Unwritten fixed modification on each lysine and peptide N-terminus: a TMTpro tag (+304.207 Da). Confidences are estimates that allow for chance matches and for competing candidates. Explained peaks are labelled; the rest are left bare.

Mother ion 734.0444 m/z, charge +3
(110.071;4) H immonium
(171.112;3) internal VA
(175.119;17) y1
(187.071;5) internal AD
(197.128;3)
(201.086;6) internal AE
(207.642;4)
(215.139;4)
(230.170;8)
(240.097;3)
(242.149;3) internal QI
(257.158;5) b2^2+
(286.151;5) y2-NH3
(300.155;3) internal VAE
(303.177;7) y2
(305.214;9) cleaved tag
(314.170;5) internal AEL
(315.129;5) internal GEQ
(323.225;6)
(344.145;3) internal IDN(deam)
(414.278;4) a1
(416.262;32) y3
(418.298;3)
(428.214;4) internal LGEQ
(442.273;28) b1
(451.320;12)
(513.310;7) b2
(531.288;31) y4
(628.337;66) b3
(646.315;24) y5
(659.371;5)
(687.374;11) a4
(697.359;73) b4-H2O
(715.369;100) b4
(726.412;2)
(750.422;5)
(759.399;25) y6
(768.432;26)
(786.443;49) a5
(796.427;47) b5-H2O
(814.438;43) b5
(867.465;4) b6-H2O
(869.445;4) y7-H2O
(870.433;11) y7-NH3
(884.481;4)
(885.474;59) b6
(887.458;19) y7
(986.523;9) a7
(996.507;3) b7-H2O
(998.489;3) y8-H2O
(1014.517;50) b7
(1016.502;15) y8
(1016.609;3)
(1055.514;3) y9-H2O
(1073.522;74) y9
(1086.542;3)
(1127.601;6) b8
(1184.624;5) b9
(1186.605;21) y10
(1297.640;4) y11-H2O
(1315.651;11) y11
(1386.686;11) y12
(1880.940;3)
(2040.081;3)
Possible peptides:
  HADSVAELGEQIDN(deam)LQR, probability 0.99
Calculated monoisotopic mass: 2199.1092 Da
Intensity explained: 91%
Bonds covered: 16 of 16
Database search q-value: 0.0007

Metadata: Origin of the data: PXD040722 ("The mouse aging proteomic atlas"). The sample originates from Mus musculus. Conditions of this sample: strain: C57BL/6J; genotype: wild type; mixed in run: ages 6, 15, 24 and 30 months. Protease for the digest: trypsin. The peptides were measured on Orbitrap Fusion Lumos.